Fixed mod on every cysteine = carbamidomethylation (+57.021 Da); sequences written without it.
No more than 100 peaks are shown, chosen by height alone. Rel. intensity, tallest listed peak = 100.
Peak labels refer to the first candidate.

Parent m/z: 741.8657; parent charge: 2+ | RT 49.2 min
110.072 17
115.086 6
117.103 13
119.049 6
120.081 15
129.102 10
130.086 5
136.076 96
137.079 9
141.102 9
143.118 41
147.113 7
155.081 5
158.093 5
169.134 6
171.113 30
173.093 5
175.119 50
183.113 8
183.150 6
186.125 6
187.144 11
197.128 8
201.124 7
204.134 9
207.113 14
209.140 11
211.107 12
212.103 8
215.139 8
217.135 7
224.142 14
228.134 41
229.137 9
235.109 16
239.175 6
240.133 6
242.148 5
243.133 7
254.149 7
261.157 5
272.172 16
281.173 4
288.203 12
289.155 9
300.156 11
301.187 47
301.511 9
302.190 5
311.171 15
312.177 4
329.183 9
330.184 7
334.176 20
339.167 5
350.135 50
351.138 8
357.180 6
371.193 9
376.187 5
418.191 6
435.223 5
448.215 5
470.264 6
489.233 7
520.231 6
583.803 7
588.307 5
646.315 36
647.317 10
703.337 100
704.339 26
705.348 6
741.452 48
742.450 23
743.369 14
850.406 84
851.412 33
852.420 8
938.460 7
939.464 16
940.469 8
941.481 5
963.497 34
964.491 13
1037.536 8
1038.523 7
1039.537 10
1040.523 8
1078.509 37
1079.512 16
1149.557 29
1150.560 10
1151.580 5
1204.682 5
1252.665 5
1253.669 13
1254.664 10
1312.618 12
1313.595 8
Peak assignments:
mz,ion
703.337,y7
136.076,imm Y
850.406,y8
175.119,y1
350.135,internal YAD
143.118,a2
1078.509,y10
646.315,y6
963.497,y9
851.412,y8 isotope
171.113,b2
1149.557,y11
704.339,y7 isotope
334.176,b3
1079.512,y10 isotope
235.109,internal YA
120.081,imm F
207.113,internal YA-CO
1312.618,y12
300.156,internal ADL
1150.560,y11 isotope
647.317,y6 isotope
137.079,imm Y isotope
852.420,y8 2nd isotope
351.138,internal YAD isotope
705.348,y7 2nd isotope
357.180,internal GPTT
376.187,internal DLF
155.081,internal GP
158.093,y1-NH3
448.215,y4
Call: AVYADLFGPTTGDR
Certainty: high, 99%
Modifications: none; Formula: C66H99N17O22; Monoisotopic mass: 1481.7151 Da; Backbone bonds with an ion: 9 of 13; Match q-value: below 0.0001; Source protein: Urease subunit alpha (ureC, A0ABY6I3H3)

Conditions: In terms of species, the sample is from Streptomyces peucetius subsp. caesius. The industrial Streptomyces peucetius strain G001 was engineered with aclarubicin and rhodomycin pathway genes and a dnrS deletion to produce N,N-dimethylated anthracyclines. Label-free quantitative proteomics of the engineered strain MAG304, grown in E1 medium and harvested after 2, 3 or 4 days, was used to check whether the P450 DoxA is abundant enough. Protein cleavage by trypsin. Mass spectrometer Q Exactive HF, fragmentation HCD.